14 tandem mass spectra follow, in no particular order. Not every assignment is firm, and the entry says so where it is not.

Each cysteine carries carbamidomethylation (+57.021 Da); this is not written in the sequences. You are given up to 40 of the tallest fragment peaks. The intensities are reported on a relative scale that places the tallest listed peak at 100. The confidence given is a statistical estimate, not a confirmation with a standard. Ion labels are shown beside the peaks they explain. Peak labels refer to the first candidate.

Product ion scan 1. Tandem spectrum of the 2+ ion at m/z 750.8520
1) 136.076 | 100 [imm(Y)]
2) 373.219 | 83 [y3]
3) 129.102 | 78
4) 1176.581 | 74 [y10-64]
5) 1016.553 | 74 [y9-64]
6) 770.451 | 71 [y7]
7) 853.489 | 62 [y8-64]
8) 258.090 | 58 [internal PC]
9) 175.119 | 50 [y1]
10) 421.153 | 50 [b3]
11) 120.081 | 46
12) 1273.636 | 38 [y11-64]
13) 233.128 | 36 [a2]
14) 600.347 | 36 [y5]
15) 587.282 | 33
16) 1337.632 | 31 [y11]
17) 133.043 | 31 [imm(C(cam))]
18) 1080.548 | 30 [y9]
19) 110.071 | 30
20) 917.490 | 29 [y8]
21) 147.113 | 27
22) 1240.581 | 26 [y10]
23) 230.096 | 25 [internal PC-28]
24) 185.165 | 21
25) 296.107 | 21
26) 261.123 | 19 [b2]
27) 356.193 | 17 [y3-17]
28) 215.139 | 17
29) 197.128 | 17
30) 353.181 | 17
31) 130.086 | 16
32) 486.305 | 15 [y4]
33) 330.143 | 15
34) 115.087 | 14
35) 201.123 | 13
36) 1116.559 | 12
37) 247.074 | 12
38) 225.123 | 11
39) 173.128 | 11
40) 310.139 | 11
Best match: YPCYM[Oxidation]GINIPTR
Posterior probability: 0.99
Elemental formula: C66H101N17O19S2
Backbone bonds with an ion: 9 of 11
Order not fixed by the main ion series: G6-I7, P10-T11

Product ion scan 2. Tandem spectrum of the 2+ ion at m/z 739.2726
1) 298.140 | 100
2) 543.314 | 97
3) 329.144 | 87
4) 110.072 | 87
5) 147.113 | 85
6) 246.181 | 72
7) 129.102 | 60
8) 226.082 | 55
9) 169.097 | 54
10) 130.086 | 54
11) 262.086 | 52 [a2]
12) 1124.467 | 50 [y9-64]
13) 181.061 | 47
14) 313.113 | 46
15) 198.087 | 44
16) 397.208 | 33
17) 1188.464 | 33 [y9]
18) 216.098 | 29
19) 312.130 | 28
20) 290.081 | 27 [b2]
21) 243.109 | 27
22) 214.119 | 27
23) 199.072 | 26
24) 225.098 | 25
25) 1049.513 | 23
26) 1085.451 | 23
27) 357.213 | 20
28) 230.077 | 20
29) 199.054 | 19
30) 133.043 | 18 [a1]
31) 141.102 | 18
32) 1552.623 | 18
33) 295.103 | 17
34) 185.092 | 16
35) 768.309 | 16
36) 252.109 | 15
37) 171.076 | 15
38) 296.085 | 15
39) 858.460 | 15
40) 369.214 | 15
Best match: CEPSCEETM[Oxidation]YR
Posterior probability: 0.60

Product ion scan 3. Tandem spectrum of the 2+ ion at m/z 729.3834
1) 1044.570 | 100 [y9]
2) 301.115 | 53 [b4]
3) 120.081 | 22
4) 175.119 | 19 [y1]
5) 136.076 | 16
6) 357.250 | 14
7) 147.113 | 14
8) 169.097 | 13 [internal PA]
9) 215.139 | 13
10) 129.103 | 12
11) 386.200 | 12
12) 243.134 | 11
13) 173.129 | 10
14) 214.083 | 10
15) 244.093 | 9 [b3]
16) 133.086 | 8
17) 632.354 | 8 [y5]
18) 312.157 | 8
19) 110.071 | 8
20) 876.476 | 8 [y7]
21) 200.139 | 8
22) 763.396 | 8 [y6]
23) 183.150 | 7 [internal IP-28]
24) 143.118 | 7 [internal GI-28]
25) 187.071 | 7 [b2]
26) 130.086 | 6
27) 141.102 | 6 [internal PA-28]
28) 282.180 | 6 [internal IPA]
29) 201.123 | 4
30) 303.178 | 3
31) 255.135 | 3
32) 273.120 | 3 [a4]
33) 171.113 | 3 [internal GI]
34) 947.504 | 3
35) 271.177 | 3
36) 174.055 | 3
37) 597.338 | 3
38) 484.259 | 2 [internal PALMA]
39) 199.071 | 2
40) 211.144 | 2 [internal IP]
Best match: DAGGIPALMALLCR
Posterior probability: 0.99
Elemental formula: C62H108N18O18S2
Backbone bonds with an ion: 8 of 13
Order not fixed by the main ion series: D1-A2, P6-A7, A10-C13

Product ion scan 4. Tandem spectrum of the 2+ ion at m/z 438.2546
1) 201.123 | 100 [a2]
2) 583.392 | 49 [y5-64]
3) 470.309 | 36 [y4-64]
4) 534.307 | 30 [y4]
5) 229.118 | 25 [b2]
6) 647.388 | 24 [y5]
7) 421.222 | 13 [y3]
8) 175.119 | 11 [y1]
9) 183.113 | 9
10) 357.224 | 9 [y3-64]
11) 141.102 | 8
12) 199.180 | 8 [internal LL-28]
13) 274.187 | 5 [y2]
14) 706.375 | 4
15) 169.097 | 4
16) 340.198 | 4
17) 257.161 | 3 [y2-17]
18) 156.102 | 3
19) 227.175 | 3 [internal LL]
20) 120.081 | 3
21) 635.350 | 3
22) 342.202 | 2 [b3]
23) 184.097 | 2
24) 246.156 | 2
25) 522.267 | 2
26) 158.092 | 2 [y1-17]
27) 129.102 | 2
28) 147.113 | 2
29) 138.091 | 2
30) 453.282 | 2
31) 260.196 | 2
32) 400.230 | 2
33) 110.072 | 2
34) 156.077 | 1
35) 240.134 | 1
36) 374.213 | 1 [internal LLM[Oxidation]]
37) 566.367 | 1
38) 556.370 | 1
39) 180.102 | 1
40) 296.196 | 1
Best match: DLLLM[Oxidation]VR
Posterior probability: 0.90
Elemental formula: C38H70N10O11S
Backbone bonds with an ion: 5 of 6
Order not fixed by the main ion series: D1-L2

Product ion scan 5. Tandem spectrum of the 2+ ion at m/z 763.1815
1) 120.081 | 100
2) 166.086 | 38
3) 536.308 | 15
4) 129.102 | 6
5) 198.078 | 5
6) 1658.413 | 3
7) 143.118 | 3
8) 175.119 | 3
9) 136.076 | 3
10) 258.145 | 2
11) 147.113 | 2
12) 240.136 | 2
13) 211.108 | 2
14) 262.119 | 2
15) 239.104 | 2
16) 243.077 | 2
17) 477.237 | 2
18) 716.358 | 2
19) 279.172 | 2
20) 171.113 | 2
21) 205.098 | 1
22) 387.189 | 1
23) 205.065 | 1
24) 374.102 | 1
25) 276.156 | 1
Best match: no confident match

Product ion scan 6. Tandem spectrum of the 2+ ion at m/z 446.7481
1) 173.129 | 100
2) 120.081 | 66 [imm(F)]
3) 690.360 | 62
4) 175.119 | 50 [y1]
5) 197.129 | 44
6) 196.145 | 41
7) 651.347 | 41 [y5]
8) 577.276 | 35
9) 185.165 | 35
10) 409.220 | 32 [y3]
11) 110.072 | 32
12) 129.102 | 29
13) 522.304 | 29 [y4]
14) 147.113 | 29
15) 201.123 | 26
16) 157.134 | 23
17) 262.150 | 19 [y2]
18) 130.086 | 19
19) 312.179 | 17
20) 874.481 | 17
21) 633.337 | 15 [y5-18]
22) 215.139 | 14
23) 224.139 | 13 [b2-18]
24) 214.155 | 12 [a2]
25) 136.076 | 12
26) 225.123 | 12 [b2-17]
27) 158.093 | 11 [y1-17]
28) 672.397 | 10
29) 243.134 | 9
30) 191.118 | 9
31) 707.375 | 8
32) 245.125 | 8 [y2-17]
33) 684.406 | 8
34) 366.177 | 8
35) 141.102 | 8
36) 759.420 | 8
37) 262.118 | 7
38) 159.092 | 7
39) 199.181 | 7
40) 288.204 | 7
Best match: QLELFSR
Posterior probability: 0.95
Elemental formula: C40H65N11O12
Backbone bonds with an ion: 5 of 6
Order not fixed by the main ion series: Q1-L2

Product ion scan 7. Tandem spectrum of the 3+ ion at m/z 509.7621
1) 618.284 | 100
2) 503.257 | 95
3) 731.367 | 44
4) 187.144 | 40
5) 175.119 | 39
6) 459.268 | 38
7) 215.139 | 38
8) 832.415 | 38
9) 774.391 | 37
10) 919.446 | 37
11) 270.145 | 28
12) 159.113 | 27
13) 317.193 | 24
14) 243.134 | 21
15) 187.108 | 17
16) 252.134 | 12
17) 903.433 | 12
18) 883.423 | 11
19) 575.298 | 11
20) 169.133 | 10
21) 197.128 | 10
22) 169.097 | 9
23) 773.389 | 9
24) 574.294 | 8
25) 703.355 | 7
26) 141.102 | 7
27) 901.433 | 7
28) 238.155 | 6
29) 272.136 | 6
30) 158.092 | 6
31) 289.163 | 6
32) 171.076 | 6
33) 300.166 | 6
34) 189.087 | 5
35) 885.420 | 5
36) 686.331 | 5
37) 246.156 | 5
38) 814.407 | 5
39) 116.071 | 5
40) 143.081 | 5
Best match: not identified

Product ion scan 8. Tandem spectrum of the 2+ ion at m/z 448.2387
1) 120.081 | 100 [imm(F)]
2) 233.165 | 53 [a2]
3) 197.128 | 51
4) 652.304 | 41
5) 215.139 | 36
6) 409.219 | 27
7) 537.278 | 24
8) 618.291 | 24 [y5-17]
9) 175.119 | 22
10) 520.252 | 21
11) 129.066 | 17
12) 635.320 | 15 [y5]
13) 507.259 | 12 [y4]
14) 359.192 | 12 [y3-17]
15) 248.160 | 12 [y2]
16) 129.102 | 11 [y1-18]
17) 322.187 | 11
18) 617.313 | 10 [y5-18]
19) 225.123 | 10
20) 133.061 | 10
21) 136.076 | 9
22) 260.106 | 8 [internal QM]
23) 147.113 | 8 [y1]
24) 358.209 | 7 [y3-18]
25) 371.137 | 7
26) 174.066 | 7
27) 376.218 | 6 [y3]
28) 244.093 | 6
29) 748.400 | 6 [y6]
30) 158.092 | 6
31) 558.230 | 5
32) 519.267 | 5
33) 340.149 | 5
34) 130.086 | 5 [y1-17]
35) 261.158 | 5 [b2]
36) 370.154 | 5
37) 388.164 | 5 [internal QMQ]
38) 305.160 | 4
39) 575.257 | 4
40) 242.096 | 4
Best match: FIQMQTK
Posterior probability: 0.98
Elemental formula: C40H66N10O11S
Backbone bonds with an ion: 6 of 6
Order not fixed by the main ion series: none

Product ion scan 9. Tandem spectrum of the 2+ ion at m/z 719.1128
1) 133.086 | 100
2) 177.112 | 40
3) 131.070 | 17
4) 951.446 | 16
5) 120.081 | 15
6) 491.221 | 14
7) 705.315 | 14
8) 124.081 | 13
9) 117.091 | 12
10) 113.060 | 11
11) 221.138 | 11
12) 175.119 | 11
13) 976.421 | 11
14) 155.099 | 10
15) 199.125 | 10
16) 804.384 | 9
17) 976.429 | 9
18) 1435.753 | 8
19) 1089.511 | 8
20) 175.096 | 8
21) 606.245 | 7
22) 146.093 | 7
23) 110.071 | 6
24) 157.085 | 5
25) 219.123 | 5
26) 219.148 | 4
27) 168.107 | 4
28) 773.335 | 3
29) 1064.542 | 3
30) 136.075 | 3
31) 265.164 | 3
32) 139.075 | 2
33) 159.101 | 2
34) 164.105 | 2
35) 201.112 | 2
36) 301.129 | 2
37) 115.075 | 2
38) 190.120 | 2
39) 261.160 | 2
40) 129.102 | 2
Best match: no peptide assigned

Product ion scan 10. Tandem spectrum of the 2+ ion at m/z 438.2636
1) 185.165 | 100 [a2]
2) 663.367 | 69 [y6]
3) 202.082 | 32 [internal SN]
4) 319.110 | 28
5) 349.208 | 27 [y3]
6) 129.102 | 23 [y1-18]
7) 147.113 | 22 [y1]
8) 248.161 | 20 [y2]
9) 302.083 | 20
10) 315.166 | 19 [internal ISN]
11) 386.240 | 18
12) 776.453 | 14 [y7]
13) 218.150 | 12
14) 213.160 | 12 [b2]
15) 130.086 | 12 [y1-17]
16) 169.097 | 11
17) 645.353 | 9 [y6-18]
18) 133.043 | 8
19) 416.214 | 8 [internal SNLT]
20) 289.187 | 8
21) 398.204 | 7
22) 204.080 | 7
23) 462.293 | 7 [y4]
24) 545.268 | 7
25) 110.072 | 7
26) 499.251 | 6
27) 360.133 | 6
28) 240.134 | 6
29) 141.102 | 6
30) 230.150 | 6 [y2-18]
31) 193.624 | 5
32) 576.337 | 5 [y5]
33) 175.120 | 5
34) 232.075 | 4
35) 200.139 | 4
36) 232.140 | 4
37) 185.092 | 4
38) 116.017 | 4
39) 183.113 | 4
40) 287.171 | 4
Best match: VISNLTTK
Posterior probability: 0.99
Elemental formula: C38H70N10O13
Backbone bonds with an ion: 7 of 7
Order not fixed by the main ion series: none

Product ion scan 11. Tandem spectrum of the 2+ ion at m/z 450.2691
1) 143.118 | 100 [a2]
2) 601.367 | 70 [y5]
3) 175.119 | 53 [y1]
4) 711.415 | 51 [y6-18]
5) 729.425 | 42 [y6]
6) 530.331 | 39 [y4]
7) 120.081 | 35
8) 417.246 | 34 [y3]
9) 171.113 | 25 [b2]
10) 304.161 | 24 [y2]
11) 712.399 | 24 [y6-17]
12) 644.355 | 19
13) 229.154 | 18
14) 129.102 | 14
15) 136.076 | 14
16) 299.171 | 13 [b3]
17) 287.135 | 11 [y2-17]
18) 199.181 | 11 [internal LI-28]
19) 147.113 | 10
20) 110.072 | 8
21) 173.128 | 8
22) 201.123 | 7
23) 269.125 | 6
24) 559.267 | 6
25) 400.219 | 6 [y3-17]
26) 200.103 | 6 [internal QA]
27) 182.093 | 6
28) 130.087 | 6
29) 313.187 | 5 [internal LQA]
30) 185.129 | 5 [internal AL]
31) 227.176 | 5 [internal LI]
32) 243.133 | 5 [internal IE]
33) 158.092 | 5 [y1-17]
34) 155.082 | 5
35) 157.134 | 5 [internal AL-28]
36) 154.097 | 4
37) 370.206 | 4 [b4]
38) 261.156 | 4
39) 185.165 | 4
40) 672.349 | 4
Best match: GLQALIER
Posterior probability: 0.95
Elemental formula: C39H70N12O12
Backbone bonds with an ion: 6 of 7
Order not fixed by the main ion series: G1-L2

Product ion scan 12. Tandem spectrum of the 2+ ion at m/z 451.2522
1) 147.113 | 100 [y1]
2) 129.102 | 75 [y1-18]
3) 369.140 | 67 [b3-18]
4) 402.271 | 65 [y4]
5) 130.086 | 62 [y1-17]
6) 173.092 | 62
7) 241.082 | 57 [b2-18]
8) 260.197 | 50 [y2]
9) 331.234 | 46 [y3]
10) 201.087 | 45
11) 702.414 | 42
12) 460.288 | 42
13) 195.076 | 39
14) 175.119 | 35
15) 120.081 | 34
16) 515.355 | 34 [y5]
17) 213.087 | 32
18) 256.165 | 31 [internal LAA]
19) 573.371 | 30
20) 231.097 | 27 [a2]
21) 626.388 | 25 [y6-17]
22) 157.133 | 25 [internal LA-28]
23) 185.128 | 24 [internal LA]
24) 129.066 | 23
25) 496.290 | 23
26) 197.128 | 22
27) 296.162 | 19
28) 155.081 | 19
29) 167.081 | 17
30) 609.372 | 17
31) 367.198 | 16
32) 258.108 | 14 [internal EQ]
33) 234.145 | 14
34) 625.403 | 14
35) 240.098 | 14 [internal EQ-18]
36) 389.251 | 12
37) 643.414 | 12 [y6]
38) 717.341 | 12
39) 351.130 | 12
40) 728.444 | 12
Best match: EEQLAALK
Posterior probability: 0.99
Elemental formula: C39H68N10O14
Backbone bonds with an ion: 6 of 7
Order not fixed by the main ion series: none

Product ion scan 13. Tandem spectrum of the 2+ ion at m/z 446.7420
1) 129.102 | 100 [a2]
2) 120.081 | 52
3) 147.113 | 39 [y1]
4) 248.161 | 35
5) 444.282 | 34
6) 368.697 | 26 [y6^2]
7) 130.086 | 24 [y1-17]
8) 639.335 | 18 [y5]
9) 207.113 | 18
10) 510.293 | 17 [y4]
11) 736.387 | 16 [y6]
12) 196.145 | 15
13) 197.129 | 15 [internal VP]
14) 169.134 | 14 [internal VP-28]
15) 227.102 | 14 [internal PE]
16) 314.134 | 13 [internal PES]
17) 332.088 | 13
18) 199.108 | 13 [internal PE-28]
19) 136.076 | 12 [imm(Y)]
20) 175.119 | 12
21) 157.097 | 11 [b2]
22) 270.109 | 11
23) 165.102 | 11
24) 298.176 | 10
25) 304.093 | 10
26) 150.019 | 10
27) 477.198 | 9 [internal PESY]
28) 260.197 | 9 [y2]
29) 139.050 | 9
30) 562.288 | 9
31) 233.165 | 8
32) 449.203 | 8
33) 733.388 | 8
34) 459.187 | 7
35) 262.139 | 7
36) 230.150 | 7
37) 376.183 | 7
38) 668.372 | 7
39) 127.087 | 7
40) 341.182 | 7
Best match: GVPESYLK
Posterior probability: 0.90
Elemental formula: C41H65N9O13
Backbone bonds with an ion: 5 of 7
Order not fixed by the main ion series: G1-V2, S5-Y6

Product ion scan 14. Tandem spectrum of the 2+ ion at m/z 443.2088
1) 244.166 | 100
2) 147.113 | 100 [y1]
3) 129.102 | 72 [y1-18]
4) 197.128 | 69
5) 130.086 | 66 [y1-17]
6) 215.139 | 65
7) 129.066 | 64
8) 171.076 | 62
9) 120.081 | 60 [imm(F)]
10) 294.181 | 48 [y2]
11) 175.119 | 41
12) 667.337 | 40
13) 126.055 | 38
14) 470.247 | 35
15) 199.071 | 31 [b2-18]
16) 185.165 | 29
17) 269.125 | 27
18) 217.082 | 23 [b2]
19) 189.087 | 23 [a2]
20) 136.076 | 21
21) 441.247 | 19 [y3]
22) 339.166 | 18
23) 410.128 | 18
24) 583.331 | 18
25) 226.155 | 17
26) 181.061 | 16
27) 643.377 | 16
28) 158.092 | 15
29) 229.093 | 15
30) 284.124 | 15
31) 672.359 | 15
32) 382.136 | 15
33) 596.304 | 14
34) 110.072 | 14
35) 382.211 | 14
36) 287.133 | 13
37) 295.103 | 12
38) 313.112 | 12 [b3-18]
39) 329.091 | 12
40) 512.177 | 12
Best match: ESNNFFK
Posterior probability: 0.55

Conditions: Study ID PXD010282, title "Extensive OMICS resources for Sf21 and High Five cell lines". Species in the dataset: Spodoptera frugiperda and Trichoplusia ni. The peptides come from proteins digested with trypsin. Processing: isotope clusters collapsed and converted to charge 1; other peaks left as measured.